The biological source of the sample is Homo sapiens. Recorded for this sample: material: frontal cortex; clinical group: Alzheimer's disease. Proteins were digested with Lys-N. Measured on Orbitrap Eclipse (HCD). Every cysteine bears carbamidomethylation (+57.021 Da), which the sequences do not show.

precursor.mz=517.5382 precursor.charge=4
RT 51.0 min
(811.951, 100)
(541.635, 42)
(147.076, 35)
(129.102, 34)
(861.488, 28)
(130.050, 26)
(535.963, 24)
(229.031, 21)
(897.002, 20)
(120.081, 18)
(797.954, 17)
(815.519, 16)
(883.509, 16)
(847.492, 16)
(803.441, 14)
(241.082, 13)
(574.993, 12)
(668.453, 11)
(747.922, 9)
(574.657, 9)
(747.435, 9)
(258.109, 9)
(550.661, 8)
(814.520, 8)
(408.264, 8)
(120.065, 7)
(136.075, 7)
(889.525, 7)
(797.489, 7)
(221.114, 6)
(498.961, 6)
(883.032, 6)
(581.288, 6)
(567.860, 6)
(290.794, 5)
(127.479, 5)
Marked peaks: 147.076 is y1 | 747.435 is b13++ | 811.951 is b14++ | 541.635 is b14+++ | 861.488 is b15++ | 574.657 is b15+++ | 897.002 is b16++ | 130.050 is y1-NH3 | 258.109 is y2-NH3 | 803.441 is b14-NH3++ | 574.993 is b15+++ 13C
Candidate: KANEALRLRLQAEEVAQQ, 90%
Modifications: none; Formula: C87H151N29O29; Calculated monoisotopic mass: 2066.1232 Da; Matched intensity: 51%; Cleavages seen: 5 of 17; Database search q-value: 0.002; Source protein: Plectin (PLEC, Q15149); Taxon: Homo sapiens; Residues the ladder does not order: K1-E13